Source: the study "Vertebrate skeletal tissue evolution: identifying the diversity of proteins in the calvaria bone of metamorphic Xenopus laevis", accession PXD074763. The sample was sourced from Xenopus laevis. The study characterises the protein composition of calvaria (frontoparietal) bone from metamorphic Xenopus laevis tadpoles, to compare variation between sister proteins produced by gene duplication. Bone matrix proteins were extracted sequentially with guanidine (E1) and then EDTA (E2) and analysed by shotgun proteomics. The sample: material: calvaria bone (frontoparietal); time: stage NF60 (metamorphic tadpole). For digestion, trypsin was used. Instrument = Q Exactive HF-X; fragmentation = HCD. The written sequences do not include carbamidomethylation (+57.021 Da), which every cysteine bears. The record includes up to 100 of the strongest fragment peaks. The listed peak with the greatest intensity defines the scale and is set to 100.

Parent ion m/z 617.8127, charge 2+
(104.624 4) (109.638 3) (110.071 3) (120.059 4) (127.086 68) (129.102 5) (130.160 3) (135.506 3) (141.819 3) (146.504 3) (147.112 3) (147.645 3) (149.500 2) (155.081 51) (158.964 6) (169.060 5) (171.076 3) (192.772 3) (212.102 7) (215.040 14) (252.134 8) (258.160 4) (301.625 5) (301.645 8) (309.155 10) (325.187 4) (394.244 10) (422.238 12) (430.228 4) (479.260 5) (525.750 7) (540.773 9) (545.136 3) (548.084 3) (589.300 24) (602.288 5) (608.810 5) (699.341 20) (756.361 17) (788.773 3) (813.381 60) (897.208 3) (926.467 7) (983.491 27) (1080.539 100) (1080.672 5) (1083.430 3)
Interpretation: GPPGLGGPPGESGR
Assignment confidence: secure, 99%
Formula: C52H83N17O18
Monoisotopic mass: 1233.6102 Da
Error: +0.5 ppm
Share of listed intensity explained: 79%
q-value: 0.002
Precursor neutral mass: 1233.611 Da
Specificity: one end was not made by the enzyme
Order not shown by the fragments: P9-R14
Peak identities: a2 at 127.09, b2 at 155.08, internal-GGP at 212.10, b3 at 252.13, b4 at 309.16, internal-PGLG at 325.19, a5 at 394.24, b5 at 422.24, b6 at 479.26, y12^2 at 540.77, y13^2 at 589.30, y6 at 602.29, precursor-H2O^2 at 608.81, y7 at 699.34, y8 at 756.36, y9 at 813.38, y10 at 926.47, y11 at 983.49, y12 at 1080.54